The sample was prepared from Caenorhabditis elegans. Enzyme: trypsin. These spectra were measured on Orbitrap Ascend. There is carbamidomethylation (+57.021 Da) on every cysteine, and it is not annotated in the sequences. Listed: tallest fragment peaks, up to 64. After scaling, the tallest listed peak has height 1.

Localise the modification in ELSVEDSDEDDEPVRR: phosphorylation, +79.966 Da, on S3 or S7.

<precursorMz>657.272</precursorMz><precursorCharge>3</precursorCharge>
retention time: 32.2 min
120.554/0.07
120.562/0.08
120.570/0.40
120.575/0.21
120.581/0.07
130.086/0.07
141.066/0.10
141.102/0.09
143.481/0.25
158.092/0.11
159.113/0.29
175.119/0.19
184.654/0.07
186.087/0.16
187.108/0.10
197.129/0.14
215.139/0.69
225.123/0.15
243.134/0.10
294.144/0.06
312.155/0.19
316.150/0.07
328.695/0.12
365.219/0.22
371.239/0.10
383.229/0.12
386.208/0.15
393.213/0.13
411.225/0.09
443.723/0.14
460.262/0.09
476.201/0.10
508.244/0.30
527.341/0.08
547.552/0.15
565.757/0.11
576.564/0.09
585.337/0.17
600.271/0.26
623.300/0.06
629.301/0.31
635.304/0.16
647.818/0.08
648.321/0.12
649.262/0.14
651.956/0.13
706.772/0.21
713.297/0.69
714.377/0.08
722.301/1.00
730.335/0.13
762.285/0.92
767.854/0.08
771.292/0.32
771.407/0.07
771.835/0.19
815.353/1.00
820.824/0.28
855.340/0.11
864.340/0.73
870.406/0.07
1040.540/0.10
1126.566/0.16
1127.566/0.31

The peptide is ELSVEDS[Phospho]DEDDEPVRR, with the modification on S7. On the basis of y11^2+ at 706.772, y12^2+ at 771.292 and y13^2+ at 820.824, the site that fits is S7, not S3.

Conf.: 0.99
Assigned peaks:
- y14-H3PO4^2+, 815.353
- y12-H3PO4^2+, 722.301
- y12-H2O^2+, 762.285
- y14^2+, 864.340
- a2, 215.139
- y12^2+, 771.292
- y8^2+, 508.244
- SV-CO internal, 159.113
- y13^2+, 820.824
- y10-H3PO4^2+, 600.271
- y11^2+, 706.772
- y13-H3PO4^2+, 771.835
- b3-H2O, 312.155
- y1, 175.119
- b2-H2O, 225.123
- y6^2+, 386.208
- y13^3+, 547.552
- PV internal, 197.129
- y7^2+, 443.723
- y10^2+, 649.262
- y5^2+, 328.695
- y9^2+, 565.757
- y1-NH3, 158.092
- y14-H2O^2+, 855.340
- SV internal, 187.108
- b2, 243.134
- b4-H2O, 411.225
- y14^3+, 576.564
- y4, 527.341
- SVE internal, 316.150
- y6, 771.407